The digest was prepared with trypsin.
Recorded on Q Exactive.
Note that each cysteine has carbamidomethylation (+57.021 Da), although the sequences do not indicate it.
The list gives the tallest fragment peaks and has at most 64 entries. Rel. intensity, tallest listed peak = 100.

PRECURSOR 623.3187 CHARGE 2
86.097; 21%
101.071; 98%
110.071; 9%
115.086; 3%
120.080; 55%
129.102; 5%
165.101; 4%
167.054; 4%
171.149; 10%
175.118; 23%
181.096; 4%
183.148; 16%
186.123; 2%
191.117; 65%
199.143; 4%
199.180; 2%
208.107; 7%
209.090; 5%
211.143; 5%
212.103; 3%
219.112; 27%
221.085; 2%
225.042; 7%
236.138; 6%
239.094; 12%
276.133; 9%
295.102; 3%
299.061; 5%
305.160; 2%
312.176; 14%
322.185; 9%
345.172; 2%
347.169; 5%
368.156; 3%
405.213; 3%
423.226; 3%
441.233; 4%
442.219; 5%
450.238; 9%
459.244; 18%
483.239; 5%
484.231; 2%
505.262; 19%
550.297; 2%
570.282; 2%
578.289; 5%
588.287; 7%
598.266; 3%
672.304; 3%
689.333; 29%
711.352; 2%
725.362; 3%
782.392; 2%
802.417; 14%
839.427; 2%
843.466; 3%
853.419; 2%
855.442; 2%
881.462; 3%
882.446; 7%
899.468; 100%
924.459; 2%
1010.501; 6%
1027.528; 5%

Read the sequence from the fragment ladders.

Precursor (2+) at m/z 623.3187: neutral mass 1244.623 Da.

The y series is read from the C-terminus and starts from water plus a proton (19.018):
y1 175.118: +156.100 = R
y2 322.185: +147.067 = F
y3 459.244: +137.059 = H
y4 588.287: +129.043 = E
y5 689.333: +101.046 = T
y6 802.417: +113.084 = L/I
y7 899.468: +97.051 = P
y8 1027.528: +128.060 = Q
MH+ exceeds the last y ion by 218.10, corresponding to possibly A + F

b series (read from the N-terminus; start 1.007, a proton):
b2 219.112: +218.105 = possibly A + F
b3 347.169: +128.057 = Q
b(n) 924.459: +577.290 = residues not identified by this step
From the last b ion to the whole peptide (MH+, less water): 303.16 = possibly F + R

From these steps alone: [gap 218.105]QPLTEHFR. Any L could be I.

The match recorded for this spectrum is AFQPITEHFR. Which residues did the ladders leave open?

AF accounts for the 218.105 gap (calc. 218.106).
Calculated mass 1244.630 Da; observed 1244.623 Da.

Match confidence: confident
Annotated peaks:
175.118: y(1)
322.185: y(2)
459.244: y(3)
588.287: y(4)
689.333: y(5)
345.172: y(5)^2
802.417: y(6)
899.468: y(7)
450.238: y(7)^2
1027.528: y(8)
219.112: b(2)
347.169: b(3)
924.459: b(8)
305.160: y(2)-17
442.219: y(3)-17
570.282: y(4)-18
672.304: y(5)-17
881.462: y(7)-18
882.446: y(7)-17
441.233: y(7)-18^2
1010.501: y(8)-17
505.262: y(8)-18^2
191.117: a(2)
183.148: int PI-28
211.143: int PI
276.133: int FQ
368.156: int TEH
578.289: int PITEH
725.362: int PITEHF
86.097: immonium L/I
101.071: immonium Q
110.071: immonium H
120.080: immonium F